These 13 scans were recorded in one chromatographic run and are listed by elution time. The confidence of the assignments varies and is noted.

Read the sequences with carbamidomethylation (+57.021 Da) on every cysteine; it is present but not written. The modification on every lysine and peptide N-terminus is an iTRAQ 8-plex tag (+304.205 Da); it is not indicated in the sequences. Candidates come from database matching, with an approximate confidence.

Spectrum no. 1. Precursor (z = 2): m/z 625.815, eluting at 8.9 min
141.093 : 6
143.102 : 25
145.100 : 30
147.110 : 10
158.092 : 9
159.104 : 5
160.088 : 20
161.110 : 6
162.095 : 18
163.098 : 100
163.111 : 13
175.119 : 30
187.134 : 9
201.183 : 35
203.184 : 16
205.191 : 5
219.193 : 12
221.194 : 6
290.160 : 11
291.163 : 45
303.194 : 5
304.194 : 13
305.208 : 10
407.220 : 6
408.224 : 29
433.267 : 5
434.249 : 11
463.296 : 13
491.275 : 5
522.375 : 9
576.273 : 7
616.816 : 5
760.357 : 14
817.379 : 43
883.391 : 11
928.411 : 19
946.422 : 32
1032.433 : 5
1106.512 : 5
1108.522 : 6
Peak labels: 175.12 y1 +R | 576.27 y6 | 760.36 y8 +PS | 817.38 y9 +G | 491.28 b2 +Q(+0.98)G | 158.09 y1-17 | 616.82 prec-18^2
Ranking:
1) Q(+0.98)GPSGASGER	80%
Observed mass: 1249.615 Da

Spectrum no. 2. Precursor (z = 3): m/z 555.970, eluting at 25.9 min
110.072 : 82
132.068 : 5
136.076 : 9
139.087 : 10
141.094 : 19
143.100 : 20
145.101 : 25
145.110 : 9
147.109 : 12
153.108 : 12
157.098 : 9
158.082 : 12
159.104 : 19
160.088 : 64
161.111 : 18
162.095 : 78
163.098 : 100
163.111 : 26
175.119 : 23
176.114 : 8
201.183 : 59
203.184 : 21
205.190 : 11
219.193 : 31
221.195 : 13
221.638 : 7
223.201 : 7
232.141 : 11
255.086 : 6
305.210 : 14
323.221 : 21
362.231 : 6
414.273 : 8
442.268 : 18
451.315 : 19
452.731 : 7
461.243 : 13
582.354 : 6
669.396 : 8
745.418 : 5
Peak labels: 451.32 y1 +K | 582.35 y2 +M | 745.42 y3 +Y | 442.27 b1 +H | 221.64 b1^2 | 669.40 b3 +LN | 461.24 b5^2 +HD | 452.73 b5-17^2 | 414.27 a1 | 110.07 immonium H | 136.08 immonium Y | 305.21 cleaved tag
Ranking:
1) HLNHDYMK	70%
Observed mass: 1664.888 Da

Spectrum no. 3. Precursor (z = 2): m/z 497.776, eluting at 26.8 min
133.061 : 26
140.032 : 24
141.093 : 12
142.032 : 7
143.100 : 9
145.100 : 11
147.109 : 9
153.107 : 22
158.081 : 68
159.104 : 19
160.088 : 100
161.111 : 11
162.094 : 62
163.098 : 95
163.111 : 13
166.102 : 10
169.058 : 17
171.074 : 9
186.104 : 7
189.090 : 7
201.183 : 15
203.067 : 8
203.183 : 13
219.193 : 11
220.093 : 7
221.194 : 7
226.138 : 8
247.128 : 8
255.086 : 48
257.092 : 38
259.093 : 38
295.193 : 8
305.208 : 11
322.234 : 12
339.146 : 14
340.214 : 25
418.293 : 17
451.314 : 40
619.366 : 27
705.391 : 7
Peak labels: none
Ranking: no peptide assigned
Observed mass: 993.537 Da

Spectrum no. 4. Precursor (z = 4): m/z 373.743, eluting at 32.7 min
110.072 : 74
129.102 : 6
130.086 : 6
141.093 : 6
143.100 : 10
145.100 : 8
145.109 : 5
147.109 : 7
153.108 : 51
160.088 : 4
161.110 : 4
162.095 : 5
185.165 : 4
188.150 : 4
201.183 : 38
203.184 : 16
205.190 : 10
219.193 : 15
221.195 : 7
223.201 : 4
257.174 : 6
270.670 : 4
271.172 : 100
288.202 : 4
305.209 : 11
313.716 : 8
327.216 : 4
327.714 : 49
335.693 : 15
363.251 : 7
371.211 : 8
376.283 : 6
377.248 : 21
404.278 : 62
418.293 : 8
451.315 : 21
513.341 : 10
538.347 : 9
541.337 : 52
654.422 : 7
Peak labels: 451.32 y1 +K | 538.35 y2 +S | 404.28 b1 +V | 541.34 b2 +H | 271.17 b2^2 | 654.42 b3 +I | 327.71 b3^2 | 377.25 b4^2 +V | 376.28 a1 | 513.34 a2 | 110.07 immonium H | 305.21 cleaved tag
Ranking:
1) VHIVVTSK via the M+1 peak	99%
Theoretical neutral mass: 1489.9442 Da
Protein match: Collagen alpha-1(XII) chain (COL12A1, Q99715)
Location: 2651-2658
Observed mass: 1490.943 Da (M+1 peak)
Residues whose order the peaks leave open: V5-T6

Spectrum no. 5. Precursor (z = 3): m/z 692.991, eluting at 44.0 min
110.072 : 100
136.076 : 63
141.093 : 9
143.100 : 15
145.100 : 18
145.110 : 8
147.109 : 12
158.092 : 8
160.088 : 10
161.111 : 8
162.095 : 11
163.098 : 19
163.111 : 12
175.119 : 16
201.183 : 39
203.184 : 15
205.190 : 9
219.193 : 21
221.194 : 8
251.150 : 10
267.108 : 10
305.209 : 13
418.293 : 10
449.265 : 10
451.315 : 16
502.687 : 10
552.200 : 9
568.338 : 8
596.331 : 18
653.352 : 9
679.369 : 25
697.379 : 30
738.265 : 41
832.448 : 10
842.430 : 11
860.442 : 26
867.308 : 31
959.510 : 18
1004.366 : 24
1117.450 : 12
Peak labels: 175.12 y1 +R | 552.20 y4 +CCG | 738.27 y6 +GE | 867.31 y7 +E | 1004.37 y8 +H | 502.69 y8^2 | 1117.45 y9 +L | 449.27 b2 +SG | 596.33 b3 +F | 697.38 b4 +T | 860.44 b5 +Y | 959.51 b6 +V | 158.09 y1-17 | 679.37 b4-18 | 842.43 b5-18 | 568.34 a3 | 832.45 a5 | 251.15 int. LH | 267.11 int. HE | 110.07 immonium H | 136.08 immonium Y
Ranking:
1) SGFTYVLHEGECCGR via the M+1 peak	99%
Theoretical neutral mass: 2074.9507 Da
Protein match: von Willebrand factor (VWF, P04275)
Location: 2479-2493
Observed mass: 2075.951 Da (M+1 peak)
Residues whose order the peaks leave open: S1-G2, G10-E11, C12-G14

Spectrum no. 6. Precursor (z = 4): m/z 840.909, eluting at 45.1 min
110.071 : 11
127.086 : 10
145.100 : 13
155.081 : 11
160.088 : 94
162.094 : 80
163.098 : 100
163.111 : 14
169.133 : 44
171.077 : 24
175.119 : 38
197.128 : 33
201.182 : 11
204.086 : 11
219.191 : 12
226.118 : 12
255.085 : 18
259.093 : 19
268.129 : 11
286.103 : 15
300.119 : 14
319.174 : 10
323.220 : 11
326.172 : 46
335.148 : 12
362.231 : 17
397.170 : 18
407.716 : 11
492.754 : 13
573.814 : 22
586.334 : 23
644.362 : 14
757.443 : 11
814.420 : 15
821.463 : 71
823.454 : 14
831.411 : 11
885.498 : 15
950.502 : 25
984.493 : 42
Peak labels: 175.12 y1 +R | 319.17 y3 +GS | 160.09 y3^2 | 586.33 y6 +GPI | 814.42 y8 +PM | 407.72 y8^2 | 984.49 y10 +P(+15.99)G | 492.75 y10^2 | 362.23 b1 +G | 644.36 b4 +PQG | 757.44 b5 +L | 885.50 b6 +Q | 226.12 int. AGP | 268.13 int. GPP(+15.99) | 286.10 int. P(+15.99)GD | 300.12 int. P(+15.99)GE | 397.17 int. PP(+15.99)GE
Ranking:
1) GPQGLQGQQGGAGPTGPP(+15.99)GEP(+15.99)GDP(+15.99)GPMGPIGSR	30%
Observed mass: 3359.607 Da

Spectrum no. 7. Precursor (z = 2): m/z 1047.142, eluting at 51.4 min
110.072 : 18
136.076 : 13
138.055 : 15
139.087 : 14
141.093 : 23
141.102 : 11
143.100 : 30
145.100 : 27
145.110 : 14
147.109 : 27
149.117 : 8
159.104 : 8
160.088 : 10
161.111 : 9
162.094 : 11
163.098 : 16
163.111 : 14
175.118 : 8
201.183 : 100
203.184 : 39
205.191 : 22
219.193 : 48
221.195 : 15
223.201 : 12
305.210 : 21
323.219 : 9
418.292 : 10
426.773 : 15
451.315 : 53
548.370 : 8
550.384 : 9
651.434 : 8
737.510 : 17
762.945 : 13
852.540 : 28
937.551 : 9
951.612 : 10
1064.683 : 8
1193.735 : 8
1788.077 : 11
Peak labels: 451.32 y1 +K | 550.38 y2 +V | 651.43 y3 +T | 737.51 b1 +K | 852.54 b2 +D | 951.61 b3 +V | 1064.68 b4 +L | 1193.74 b5 +E | 762.95 b8-18^2 | 305.21 cleaved tag
Ranking:
1) KDVLETFTVK via the M+1 peak	99%
Theoretical neutral mass: 2091.2708 Da
Protein match: CD9 antigen (CD9, P21926)
Location: 170-179
Observed mass: 2092.269 Da (M+1 peak)
Residues whose order the peaks leave open: T6-F7

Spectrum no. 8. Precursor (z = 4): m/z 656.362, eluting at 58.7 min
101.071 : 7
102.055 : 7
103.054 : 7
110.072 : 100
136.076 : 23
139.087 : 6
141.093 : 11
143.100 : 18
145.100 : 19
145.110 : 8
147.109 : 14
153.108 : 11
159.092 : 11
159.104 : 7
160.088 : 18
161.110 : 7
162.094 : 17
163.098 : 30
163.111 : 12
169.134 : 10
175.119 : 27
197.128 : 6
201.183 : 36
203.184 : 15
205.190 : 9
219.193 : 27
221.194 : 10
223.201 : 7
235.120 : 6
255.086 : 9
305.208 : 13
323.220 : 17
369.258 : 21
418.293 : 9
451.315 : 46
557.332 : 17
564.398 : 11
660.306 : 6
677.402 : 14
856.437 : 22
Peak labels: 175.12 y1 +R | 660.31 y5 | 856.44 y7 +PV | 369.26 b1^2 +K | 677.40 b7^2 | 110.07 immonium H | 136.08 immonium Y
Ranking:
1) KPVAFSDYIHPVCLPDR	55%
Observed mass: 2621.419 Da

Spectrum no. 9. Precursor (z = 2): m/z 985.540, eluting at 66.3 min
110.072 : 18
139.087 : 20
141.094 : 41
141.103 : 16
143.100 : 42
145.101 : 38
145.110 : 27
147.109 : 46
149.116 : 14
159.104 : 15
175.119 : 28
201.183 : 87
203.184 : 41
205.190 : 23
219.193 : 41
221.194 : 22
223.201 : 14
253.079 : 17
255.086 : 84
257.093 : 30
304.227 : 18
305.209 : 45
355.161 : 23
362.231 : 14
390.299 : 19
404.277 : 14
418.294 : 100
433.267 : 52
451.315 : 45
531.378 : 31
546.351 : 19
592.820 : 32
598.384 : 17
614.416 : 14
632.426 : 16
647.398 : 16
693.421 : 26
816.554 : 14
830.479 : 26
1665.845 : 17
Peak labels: 175.12 y1 +R | 433.27 b1 +Q
Ranking:
1) QEGLTFFGTELAPVR via the M+1 peak	40%
2) QISRSSGEQQNK	15%
Another sequence also explains some of the peaks.
Observed mass: 1969.065 Da (M+1 peak)

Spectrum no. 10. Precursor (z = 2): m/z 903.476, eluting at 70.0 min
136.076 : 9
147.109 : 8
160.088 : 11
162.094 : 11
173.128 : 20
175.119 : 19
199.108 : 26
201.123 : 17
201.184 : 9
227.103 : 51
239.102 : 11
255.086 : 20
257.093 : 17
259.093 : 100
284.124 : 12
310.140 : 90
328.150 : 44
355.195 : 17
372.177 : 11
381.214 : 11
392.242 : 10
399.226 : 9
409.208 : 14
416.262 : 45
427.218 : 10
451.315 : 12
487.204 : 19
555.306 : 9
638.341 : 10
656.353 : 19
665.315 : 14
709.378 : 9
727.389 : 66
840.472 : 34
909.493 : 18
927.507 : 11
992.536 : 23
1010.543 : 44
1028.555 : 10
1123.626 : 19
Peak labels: 239.10 y2 +GY | 665.32 y6 | 392.24 b1 +S | 555.31 b2 +Y | 656.35 b3 +T | 727.39 b4 +A | 840.47 b5 +I | 927.51 b6 +S | 1028.56 b7 +T | 638.34 b3-18 | 709.38 b4-18 | 909.49 b6-18 | 1010.54 b7-18 | 1123.63 b8-18 | 310.14 int. PET-18 | 328.15 int. PET | 427.22 int. PETV | 136.08 immonium Y
Ranking:
1) SYTAISTIPETVGY	99%
Theoretical neutral mass: 1804.9402 Da
Protein match: Nidogen-1 (NID1, P14543)
Location: 469-482
Observed mass: 1804.937 Da
Residues whose order the peaks leave open: P9-V12, G13-Y14

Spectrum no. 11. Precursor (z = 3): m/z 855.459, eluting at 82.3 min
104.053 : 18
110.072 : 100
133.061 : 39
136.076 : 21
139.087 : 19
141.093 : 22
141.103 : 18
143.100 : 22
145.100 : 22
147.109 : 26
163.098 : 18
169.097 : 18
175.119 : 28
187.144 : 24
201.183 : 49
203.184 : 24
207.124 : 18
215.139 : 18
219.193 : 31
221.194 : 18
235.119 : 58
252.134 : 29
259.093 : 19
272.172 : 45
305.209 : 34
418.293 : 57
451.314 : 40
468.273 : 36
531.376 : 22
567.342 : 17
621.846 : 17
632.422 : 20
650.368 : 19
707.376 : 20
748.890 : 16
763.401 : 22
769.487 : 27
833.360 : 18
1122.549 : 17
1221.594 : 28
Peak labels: 175.12 y1 +R | 272.17 y2 +P | 1221.59 y10 | 468.27 b1 +Y | 567.34 b2 +V | 110.07 immonium H | 136.08 immonium Y
Ranking:
1) YVTVLLDPHSYDAVVWEPR via the M+1 peak	30%
2) YVIVRGNEQGFFRMHHLR via the M+1 peak	15%
Another sequence also explains some of the peaks.
Observed mass: 2563.355 Da (M+1 peak)

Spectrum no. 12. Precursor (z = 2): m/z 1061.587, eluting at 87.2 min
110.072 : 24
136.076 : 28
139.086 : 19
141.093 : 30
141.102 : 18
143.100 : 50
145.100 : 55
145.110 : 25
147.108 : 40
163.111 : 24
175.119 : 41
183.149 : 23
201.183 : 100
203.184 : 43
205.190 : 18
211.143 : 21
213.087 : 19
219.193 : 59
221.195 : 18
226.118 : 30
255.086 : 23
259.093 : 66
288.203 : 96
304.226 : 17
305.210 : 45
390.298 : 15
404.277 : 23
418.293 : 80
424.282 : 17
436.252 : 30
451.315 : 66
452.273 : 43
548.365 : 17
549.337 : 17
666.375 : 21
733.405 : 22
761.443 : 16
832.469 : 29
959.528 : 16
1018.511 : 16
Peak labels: 175.12 y1 +R | 288.20 y2 +L | 452.27 b1 +F | 424.28 a1
Ranking:
1) FLEQELETITIPDLR via the M+1 peak	40%
2) MAEGLERVRISASELR via the M+1 peak	20%
Another sequence also explains some of the peaks.
Observed mass: 2121.159 Da (M+1 peak)

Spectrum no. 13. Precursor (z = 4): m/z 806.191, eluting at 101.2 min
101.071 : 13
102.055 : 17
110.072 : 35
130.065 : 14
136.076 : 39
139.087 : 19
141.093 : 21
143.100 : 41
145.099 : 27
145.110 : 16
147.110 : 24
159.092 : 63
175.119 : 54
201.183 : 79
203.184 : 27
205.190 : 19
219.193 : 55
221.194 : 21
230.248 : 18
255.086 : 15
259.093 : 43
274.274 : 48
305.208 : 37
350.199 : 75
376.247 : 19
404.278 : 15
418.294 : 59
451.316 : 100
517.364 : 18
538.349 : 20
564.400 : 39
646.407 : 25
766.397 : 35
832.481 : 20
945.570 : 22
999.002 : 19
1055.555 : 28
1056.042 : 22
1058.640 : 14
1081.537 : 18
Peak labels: 451.32 y1 +K | 538.35 y2 +S | 376.25 b1 +A | 766.40 b4 +FEN | 1081.54 b7 +VTD | 101.07 immonium Q | 102.06 immonium E | 110.07 immonium H | 159.09 immonium W | 305.21 cleaved tag
Ranking:
1) AFENVTDLQWLILDHNLLENSK via the M+1 peak	55%
Observed mass: 3220.735 Da (M+1 peak)

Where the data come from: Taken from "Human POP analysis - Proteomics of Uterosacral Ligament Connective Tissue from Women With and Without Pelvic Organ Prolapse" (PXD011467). The sample was sourced from Homo sapiens. The sample: material: uterosacral ligament connective tissue. Cleavage enzyme: trypsin. MS used: Q Exactive.